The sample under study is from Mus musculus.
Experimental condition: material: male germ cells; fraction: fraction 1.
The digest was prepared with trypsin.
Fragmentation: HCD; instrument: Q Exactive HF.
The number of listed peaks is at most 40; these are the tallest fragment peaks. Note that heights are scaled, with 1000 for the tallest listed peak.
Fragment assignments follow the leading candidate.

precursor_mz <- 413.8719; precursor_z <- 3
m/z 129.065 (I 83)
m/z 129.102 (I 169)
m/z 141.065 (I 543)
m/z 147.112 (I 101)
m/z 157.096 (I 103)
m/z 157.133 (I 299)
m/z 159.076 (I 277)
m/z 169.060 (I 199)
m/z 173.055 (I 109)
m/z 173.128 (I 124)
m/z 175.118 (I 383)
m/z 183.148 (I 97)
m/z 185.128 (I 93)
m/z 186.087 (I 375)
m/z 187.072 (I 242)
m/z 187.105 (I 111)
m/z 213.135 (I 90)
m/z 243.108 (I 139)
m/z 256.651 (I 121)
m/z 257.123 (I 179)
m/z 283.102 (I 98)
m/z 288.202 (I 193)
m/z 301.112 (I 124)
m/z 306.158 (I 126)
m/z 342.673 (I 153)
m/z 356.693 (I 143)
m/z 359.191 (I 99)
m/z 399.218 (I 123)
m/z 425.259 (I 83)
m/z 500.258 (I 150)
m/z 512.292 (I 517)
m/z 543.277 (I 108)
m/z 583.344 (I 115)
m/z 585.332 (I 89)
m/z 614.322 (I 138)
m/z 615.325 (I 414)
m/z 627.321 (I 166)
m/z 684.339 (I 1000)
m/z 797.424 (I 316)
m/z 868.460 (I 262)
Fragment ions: y1 (175.118), y2 (288.202), y3 (425.259), y3 2+ (213.135), y4 (512.292), y4 2+ (256.651), y5 (627.321), y6 (684.339), y6 2+ (342.673), y7 (797.424), y7 2+ (399.218), y8 (868.460), b2 (187.072), b2-H2O (169.060), a2 (159.076), internal AL-CO (157.133), internal DG (173.055), internal AL (185.128), internal GQ (186.087), internal GQA (257.123), internal DGQ (301.112)
Ranking:
#1 ADGQALGDSHLR - near certain
Elemental formula: C50H82N18O19; Monoisotopic mass: 1238.6004 Da; Precursor mass error: -5.2 ppm; Share of listed intensity explained: 64%; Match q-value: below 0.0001